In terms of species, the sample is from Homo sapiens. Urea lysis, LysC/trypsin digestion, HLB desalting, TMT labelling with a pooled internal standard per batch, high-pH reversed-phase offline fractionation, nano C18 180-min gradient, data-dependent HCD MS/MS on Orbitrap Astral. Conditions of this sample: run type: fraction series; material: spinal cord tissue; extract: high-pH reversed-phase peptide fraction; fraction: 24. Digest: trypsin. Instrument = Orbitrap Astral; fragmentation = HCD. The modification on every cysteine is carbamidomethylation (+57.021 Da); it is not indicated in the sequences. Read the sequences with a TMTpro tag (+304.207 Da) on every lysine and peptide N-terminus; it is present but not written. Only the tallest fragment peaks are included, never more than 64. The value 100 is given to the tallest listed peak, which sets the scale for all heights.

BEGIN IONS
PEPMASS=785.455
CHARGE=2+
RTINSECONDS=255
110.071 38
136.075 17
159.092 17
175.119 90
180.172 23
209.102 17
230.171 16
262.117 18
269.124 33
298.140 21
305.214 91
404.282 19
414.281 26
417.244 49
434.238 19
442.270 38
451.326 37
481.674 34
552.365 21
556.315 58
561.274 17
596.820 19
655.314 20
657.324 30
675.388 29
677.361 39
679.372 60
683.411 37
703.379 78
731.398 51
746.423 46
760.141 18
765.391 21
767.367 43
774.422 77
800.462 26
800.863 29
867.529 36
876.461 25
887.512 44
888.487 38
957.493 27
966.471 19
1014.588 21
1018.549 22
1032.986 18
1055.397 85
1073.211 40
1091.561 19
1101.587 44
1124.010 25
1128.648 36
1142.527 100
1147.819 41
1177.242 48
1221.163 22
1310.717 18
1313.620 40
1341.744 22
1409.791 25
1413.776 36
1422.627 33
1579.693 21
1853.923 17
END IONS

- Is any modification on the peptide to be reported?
  No, there is none to report.

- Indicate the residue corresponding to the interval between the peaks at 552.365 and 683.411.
  The spacing of 131.046 matches methionine (M), whose residue mass is 131.040.

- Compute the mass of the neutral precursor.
  1568.895 Da, which is the difference m/z − 1.00728 multiplied by 2.

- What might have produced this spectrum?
  HNFAIMTK
Est. probability: 99%

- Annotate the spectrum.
  * 110.07 = imm H
* 305.21 = tag ion
* 414.28 = a1
* 442.27 = b1
* 451.33 = y1
* 552.37 = y2
* 556.32 = b2
* 675.39 = a3
* 683.41 = y3
* 703.38 = b3
* 746.42 = a4
* 774.42 = b4
* 867.53 = y5
* 887.51 = b5
* 1014.59 = y6
* 1018.55 = b6
* 1101.59 = b7-H2O
* 1128.65 = y7

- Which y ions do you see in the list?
  y1, y2, y3, y5, y6 and y7.

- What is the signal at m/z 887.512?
  You are looking at b5 at m/z 887.512, which corresponds to the first 5 residues (HNFAI), charge 1+.